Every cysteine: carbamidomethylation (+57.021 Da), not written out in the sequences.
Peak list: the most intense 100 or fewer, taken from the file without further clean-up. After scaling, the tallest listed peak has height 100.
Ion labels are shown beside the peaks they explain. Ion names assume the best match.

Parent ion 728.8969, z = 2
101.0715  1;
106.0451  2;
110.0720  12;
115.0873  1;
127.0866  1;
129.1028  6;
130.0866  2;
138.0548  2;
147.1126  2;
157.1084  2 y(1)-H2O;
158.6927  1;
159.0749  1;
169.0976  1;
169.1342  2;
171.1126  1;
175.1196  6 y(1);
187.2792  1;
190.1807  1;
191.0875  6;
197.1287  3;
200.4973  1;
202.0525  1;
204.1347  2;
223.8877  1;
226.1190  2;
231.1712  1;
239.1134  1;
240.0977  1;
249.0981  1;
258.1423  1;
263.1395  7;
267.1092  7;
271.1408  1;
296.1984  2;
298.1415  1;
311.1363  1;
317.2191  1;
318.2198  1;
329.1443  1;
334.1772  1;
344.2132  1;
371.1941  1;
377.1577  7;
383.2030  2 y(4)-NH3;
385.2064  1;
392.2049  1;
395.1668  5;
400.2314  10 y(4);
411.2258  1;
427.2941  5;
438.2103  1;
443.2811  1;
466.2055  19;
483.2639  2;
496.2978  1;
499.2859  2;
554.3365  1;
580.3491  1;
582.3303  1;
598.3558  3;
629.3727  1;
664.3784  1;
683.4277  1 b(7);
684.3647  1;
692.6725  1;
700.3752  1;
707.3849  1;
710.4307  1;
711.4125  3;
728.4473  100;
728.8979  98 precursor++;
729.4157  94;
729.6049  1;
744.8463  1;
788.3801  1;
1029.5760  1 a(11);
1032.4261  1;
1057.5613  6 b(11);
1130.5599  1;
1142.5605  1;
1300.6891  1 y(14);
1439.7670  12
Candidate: RVAAATLTGSEPAGR
Assignment confidence: probable
PTMs: none | Mass error: -0.1 ppm | Backbone bonds with an ion: 4 of 14 | Source protein: Succinate-semialdehyde dehydrogenase (NADP(+)) 1 (gabD1, A0ABY3YVQ3) | Position in protein: 204-218 | Protein's organism: Streptomyces rimosus | Observed mass: 1455.779 Da

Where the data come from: The sample was prepared from Streptomyces rimosus subsp. rimosus. Enzyme used for proteolysis: trypsin. The instrument was Q Exactive HF. Where isotope peaks gave a fragment's charge, it was converted to its singly charged m/z.